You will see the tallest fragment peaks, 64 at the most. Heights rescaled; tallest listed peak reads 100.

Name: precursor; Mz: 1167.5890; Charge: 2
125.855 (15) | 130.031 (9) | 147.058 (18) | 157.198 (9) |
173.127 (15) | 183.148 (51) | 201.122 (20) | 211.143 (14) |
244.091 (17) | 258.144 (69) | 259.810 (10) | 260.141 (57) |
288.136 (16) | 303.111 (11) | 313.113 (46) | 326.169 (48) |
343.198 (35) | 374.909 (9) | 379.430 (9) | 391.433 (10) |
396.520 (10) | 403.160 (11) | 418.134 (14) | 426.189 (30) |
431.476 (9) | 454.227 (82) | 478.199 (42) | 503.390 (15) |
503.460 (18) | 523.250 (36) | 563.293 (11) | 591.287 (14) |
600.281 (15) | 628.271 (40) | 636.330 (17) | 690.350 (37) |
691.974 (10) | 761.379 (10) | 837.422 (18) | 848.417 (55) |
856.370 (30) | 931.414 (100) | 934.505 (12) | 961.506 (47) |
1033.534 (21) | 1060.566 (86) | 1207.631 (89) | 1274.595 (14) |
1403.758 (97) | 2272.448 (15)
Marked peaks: 931.41 [y(8)] | 1403.76 [b(13)] | 1207.63 [b(11)] | 1060.57 [b(10)] | 454.23 [int LPEN] | 258.14 [b(3)] | 260.14 [int C(pam)I-CO] | 848.42 [b(8)] | 183.15 [int LP-CO] | 326.17 [int PID] | 961.51 [b(9)] | 478.20 [y(4)] | 628.27 [int PIDQC(pam)] | 690.35 [int PENHIV] | 201.12 [b(2)] | 244.09 [int EN] | 288.14 [int C(pam)I] | 173.13 [a(2)] | 591.29 [int PENHI] | 211.14 [int LP] | 418.13 [int DQC(pam)] | 1274.60 [y(11)] | 403.16 [int C(pam)ID] | 303.11 [int QC(pam)]
Possible sequences: {"SLGLPENHIVFPVPIDQC(pam)IDG": "outside chance, 30%"}
Measured neutral mass: 2333.163 Da

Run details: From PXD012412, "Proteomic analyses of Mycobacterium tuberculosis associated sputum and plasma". Organisms in this study: Mycobacterium tuberculosis and Homo sapiens. Conditions of this sample: extract: FASP tryptic digest. Protease used: trypsin. Instrument: Q Exactive (fragmentation by HCD).